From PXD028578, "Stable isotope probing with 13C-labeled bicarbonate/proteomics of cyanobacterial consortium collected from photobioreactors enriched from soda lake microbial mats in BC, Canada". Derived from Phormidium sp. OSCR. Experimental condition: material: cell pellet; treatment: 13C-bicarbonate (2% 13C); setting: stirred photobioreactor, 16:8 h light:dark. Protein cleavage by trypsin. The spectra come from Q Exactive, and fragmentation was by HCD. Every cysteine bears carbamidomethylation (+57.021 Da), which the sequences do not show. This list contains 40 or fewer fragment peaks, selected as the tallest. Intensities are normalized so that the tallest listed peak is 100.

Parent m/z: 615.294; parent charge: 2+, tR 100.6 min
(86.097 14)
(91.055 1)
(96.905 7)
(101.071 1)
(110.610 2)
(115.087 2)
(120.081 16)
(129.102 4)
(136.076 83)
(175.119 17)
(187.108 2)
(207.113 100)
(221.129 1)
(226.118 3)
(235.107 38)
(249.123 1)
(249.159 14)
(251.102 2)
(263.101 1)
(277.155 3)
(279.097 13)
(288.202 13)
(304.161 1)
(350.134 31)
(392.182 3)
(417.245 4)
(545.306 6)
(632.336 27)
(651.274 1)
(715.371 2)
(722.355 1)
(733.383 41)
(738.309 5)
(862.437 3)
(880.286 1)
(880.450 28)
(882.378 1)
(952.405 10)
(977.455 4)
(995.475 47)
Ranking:
1) AYDFTSQEIR - 0.99
Modifications: none
Chemical formula: C54H80N14O19
Monoisotopic mass: 1228.5724 Da
Share of listed intensity explained: 88%
Order not fixed by the main ion series: A1-Y2
Fragment ions:
207.113  a2
136.076  imm(Y)
995.475  y8
733.383  y6
235.107  b2
350.134  b3
880.450  y7
632.336  y5
175.119  y1
120.081  imm(F)
86.097  imm(L/I)
279.097  internal-YD
288.202  y2
545.306  y4
417.245  y3
862.437  y7-H2O
715.371  y6-H2O
251.102  internal-YD-CO
263.101  internal-DF
221.129  internal-FT-CO
101.071  imm(Q)
249.123  internal-FT